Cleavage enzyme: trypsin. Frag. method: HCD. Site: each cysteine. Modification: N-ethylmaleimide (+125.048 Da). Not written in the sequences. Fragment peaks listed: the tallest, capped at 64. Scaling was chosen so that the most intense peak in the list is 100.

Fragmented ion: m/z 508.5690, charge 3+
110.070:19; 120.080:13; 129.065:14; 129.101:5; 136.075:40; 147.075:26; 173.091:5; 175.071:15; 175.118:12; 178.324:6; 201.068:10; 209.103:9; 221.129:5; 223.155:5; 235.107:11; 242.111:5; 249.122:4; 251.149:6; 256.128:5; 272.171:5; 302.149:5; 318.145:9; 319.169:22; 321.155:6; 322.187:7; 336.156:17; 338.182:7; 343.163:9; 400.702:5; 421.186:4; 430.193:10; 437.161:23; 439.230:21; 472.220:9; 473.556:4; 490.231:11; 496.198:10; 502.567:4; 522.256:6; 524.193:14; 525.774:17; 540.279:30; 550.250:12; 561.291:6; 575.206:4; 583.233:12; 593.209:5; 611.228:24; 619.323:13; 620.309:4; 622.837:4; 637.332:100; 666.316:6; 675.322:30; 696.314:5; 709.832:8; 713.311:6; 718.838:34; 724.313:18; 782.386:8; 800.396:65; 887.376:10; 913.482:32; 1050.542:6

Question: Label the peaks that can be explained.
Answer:
110.07: imm(H)
136.08: imm(Y)
147.08: a2+
175.07: b2+
175.12: y1+
209.10: int AH
223.16: int HI-CO
251.15: int HI
319.17: y5++
321.16: y2-NH3+
322.19: int AHI
338.18: y2+
400.70: y6++
437.16: int CAH
439.23: y3+
502.57: p-H2O+++
524.19: int SCAH
525.77: y8++
540.28: y4+
550.25: int CAHI
561.29: y9++
583.23: a5+
593.21: b5-H2O+
611.23: b5+
619.32: y5-H2O+
620.31: y5-NH3+
637.33: y5+
666.32: y10-H2O++
675.32: y10++
696.31: a6+
709.83: y11-H2O++
718.84: y11++
724.31: b6+
782.39: y6-H2O+
800.40: y6+
887.38: b7+
913.48: y7+
1050.54: y8+

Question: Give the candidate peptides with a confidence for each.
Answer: SSCAHIYPTTYR (prob. 99%)

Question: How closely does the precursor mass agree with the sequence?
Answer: Referenced to the computed m/z of 508.5698, the error is -1.5 ppm.

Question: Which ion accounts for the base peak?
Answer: m/z 637.332 = y5+; the last 5 residues (PTTYR), charge 1+.

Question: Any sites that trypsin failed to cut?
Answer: It has none.